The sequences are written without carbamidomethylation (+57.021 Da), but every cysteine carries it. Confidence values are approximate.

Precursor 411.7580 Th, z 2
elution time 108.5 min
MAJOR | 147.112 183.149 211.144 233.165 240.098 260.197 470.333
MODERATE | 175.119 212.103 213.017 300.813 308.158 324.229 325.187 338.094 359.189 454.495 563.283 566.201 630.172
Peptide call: (-17.03)-QQIPILK
Confidence: confident, 98%
Modified residues: cyclisation to pyroglutamate on the N-terminus; Chemical formula: C39H67N9O10; Calculated monoisotopic mass: 821.5011 Da; Mass error: +0.4 ppm; Matched intensity: 70%; Protein match: Omega-amidase NIT2 (Nit2, Q497B0); Location: 256-262; Species: Rattus norvegicus; Measured neutral mass: 821.501 Da; Stretches of unproven order: Q1-Q2, P4-I5
Interpreted peaks:
| m/z | ion |
|---|---|
| 147.11 | y_1 +K |
| 260.20 | y_2 +L |
| 470.33 | y_4 +PI |
| 240.10 | b_2 +(-17.03)-QQ |
| 212.10 | a_2 |
| 325.19 | a_3 |
| 183.15 | internal IP-CO |
| 211.14 | internal IP |
| 324.23 | internal IPI |

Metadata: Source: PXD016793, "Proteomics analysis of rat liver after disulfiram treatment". The sample under study is from Rattus norvegicus. Digestion was done with trypsin. Mass spectrometer Q Exactive, fragmentation HCD.